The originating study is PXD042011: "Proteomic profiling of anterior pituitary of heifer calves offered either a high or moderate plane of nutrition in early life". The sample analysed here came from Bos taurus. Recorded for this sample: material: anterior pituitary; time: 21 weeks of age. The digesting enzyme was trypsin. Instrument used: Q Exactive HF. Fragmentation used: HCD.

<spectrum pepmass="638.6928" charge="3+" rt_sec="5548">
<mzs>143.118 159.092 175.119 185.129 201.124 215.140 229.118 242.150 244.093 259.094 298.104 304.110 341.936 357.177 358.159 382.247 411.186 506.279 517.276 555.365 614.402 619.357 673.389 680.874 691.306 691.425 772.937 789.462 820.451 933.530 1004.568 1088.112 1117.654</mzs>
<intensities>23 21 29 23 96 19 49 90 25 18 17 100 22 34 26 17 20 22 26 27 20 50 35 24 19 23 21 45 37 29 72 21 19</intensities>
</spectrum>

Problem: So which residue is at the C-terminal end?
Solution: Lysine, i.e. K.

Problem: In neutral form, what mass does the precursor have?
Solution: 1913.057 Da, obtained as 3 × (m/z − 1.00728).

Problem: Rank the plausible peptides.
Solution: GALQAIDQIALFRPLC(+57.02)K, confident

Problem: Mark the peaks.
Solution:
y4	517.276
y5	673.389
y6	820.451
y7	933.530
y8	1004.568
y9	1117.654
y11^2	680.874
y13^2	772.937
b3	242.150
IDQ internal	357.177

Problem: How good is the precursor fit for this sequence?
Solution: Computed m/z 638.6925, giving +0.5 ppm error.

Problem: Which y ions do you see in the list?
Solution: y4, y5, y6, y7, y8, y9, y11 and y13.

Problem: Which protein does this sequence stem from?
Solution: 2-hydroxyacyl-CoA lyase 2 (ILVBL, A6QQT9), residues 158 to 174.